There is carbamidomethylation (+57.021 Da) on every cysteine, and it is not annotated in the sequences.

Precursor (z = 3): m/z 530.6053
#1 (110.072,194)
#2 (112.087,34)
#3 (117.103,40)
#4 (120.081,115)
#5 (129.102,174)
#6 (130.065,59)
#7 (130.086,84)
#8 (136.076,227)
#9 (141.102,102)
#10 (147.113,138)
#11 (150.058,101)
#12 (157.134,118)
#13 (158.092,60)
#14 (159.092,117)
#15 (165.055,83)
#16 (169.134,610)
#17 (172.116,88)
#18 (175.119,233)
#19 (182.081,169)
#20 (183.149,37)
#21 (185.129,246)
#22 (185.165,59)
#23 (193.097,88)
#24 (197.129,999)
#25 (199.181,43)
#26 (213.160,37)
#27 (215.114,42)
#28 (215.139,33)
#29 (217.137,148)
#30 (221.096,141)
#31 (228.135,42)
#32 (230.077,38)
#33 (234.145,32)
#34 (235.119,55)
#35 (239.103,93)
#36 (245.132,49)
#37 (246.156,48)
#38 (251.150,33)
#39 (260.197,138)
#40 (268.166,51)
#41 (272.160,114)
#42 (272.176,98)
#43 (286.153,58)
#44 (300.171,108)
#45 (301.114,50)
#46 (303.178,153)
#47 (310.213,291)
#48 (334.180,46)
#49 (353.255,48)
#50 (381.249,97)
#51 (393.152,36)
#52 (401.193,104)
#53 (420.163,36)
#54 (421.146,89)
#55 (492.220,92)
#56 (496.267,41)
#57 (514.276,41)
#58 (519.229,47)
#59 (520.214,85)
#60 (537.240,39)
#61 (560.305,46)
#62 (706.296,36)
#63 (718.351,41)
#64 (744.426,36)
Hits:
1. MLIANETVAEHFSK (toss-up)
Observed mass: 1588.794 Da
Peak annotations:
#1 (110.072,194) imm. H
#2 (112.087,34) none
#3 (117.103,40) none
#4 (120.081,115) imm. F
#5 (129.102,174) y1-H2O
#6 (130.065,59) none
#7 (130.086,84) y1-NH3
#8 (136.076,227) none
#9 (141.102,102) none
#10 (147.113,138) y1
#11 (150.058,101) none
#12 (157.134,118) none
#13 (158.092,60) none
#14 (159.092,117) none
#15 (165.055,83) none
#16 (169.134,610) none
#17 (172.116,88) none
#18 (175.119,233) none
#19 (182.081,169) none
#20 (183.149,37) none
#21 (185.129,246) none
#22 (185.165,59) none
#23 (193.097,88) none
#24 (197.129,999) none
#25 (199.181,43) none
#26 (213.160,37) none
#27 (215.114,42) none
#28 (215.139,33) none
#29 (217.137,148) a2
#30 (221.096,141) none
#31 (228.135,42) none
#32 (230.077,38) none
#33 (234.145,32) y2
#34 (235.119,55) none
#35 (239.103,93) none
#36 (245.132,49) b2
#37 (246.156,48) none
#38 (251.150,33) none
#39 (260.197,138) none
#40 (268.166,51) none
#41 (272.160,114) none
#42 (272.176,98) none
#43 (286.153,58) none
#44 (300.171,108) none
#45 (301.114,50) none
#46 (303.178,153) none
#47 (310.213,291) none
#48 (334.180,46) none
#49 (353.255,48) none
#50 (381.249,97) none
#51 (393.152,36) none
#52 (401.193,104) none
#53 (420.163,36) none
#54 (421.146,89) none
#55 (492.220,92) none
#56 (496.267,41) none
#57 (514.276,41) none
#58 (519.229,47) none
#59 (520.214,85) none
#60 (537.240,39) none
#61 (560.305,46) none
#62 (706.296,36) none
#63 (718.351,41) y6
#64 (744.426,36) none

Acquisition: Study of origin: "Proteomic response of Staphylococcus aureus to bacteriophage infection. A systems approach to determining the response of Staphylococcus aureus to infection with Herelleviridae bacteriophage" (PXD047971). Taxon: Staphylococcus aureus. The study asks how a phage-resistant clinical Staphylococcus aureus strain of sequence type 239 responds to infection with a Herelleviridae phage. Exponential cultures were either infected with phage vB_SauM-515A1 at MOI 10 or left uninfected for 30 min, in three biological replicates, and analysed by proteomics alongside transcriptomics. Recorded for this sample: strain: SA191REV (sequence type 239); material: cells; medium: LB. The enzyme used for digestion was trypsin. Instrument for these spectra: Q Exactive HF.